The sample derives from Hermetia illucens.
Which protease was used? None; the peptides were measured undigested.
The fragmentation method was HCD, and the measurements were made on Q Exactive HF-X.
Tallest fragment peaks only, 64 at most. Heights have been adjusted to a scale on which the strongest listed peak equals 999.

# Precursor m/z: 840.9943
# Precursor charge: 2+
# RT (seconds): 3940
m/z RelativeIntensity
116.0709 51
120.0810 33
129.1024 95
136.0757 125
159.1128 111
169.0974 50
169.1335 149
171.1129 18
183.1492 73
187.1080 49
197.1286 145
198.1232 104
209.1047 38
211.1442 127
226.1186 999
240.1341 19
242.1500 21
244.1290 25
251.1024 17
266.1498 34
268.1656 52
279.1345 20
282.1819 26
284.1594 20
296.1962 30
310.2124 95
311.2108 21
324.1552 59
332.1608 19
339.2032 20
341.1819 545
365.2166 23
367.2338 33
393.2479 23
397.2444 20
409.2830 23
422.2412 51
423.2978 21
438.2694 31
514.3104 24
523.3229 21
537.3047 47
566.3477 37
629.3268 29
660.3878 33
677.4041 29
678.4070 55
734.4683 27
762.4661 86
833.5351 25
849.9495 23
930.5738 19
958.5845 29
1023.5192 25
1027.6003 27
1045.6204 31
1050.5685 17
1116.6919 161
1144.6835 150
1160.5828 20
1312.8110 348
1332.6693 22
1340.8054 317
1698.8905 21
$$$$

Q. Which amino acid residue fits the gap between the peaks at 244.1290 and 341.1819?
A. It works out to 97.0529, which fits proline (P) (residue mass 97.0528).

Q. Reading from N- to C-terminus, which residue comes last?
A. Residue: proline (P).

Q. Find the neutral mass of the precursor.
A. 1679.974 Da, where the mass equals 2 times (m/z − 1.00728).

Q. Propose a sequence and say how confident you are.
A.
- VNRPVPVPVSVPVPQP (almost certain, 99%)

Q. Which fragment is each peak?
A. 116.0709 = y1 | 244.1290 = y2 | 341.1819 = y3 | 537.3047 = y5 | 566.3477 = b5 | 762.4661 = b7 | 958.5845 = b9 | 1045.6204 = b10 | 1144.6835 = b11 | 1340.8054 = b13 | 226.1186 = y2-H2O | 324.1552 = y3-NH3 | 422.2412 = y4-H2O | 1027.6003 = b10-H2O | 514.3104 = b10-H2O(2+) | 734.4683 = a7 | 1116.6919 = a11 | 1312.8110 = a13 | 266.1498 = internal PVS-H2O | 284.1594 = internal PVS | 296.1962 = internal VPV | 393.2479 = internal PVPV

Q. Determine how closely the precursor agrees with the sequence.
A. Error in ppm: +1.1 (calculated m/z 840.9934).

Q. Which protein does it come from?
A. Uncharacterized protein (HERILL_LOCUS8358, A0A7R8URQ8), residues 222 to 237.

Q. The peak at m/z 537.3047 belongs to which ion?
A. m/z 537.3047 corresponds to y5, i.e. the last 5 residues (PVPQP), charge 1+.

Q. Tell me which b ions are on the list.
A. b5, b7, b9, b10, b11 and b13.